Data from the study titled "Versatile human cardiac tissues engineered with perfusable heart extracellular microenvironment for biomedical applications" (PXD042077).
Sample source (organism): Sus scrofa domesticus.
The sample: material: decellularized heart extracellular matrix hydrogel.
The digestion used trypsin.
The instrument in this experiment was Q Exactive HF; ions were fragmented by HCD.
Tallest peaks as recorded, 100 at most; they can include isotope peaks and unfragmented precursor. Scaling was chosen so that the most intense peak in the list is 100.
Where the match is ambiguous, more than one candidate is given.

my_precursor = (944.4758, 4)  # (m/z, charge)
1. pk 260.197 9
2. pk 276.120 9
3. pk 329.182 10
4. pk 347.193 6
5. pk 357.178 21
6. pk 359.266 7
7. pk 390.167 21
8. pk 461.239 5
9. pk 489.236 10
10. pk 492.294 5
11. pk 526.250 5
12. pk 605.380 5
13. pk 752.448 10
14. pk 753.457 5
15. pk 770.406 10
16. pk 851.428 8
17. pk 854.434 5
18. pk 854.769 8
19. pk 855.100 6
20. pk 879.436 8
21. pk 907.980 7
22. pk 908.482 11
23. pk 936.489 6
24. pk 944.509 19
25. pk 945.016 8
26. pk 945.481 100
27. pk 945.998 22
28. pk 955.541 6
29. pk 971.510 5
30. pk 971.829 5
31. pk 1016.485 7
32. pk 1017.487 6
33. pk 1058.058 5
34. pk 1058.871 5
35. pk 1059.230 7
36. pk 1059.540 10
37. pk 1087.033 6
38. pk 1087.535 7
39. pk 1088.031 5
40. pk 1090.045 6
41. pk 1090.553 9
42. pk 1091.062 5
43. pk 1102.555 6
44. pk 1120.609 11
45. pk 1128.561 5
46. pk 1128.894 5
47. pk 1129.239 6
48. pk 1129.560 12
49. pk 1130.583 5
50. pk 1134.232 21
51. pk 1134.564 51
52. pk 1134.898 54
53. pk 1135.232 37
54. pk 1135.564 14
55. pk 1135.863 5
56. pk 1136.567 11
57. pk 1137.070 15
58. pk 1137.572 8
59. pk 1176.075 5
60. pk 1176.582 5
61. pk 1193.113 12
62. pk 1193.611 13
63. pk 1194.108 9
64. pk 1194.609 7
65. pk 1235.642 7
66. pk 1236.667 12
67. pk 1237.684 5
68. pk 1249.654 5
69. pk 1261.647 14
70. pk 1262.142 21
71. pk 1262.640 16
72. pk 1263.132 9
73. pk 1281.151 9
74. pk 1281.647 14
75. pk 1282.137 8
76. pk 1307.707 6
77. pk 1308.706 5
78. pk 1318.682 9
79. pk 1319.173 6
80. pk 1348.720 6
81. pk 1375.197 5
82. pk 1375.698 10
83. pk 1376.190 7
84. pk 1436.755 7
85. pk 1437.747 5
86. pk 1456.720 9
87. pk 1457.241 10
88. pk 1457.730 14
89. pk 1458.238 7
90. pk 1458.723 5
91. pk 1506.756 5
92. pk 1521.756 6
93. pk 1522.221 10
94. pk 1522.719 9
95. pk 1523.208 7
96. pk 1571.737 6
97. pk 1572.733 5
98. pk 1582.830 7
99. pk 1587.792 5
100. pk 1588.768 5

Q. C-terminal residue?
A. K = lysine.

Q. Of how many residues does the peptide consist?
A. It has 33 residues.

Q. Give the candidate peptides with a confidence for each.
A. TSSVPEYVYNLHLVENDFAGGRYPVTQTYDVLK (0.99)

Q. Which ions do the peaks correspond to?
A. 260.197 = y(2), 276.120 = b(3), 329.182 = int. VTQ, 357.178 = b(4)-H2O, 359.266 = y(3), 390.167 = int. PEY, 461.239 = int. YPVT, 489.236 = int. VPEY, 770.406 = y(13)++, 907.980 = y(16)++, 908.482 = y(16)++ M+1, 971.510 = y(25)+++, 1058.871 = y(27)+++, 1087.033 = y(19)++, 1087.535 = y(19)++ M+1, 1088.031 = y(19)++ M+2, 1134.232 = y(29)+++, 1134.564 = y(29)+++ M+1, 1134.898 = y(29)+++ M+2, 1135.232 = y(29)+++ M+3, 1193.113 = y(21)++, 1193.611 = y(21)++ M+1, 1194.108 = y(21)++ M+2, 1194.609 = y(21)++ M+3, 1261.647 = y(22)++, 1262.142 = y(22)++ M+1, 1262.640 = y(22)++ M+2, 1263.132 = y(22)++ M+3, 1375.197 = y(24)++, 1375.698 = y(24)++ M+1, 1376.190 = y(24)++ M+2, 1456.720 = y(25)++, 1587.792 = y(27)++

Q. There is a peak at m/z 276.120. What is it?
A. m/z 276.120 = b(3); the first 3 residues (TSS), charge 1+.

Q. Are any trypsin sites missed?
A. 1 skipped, after R22.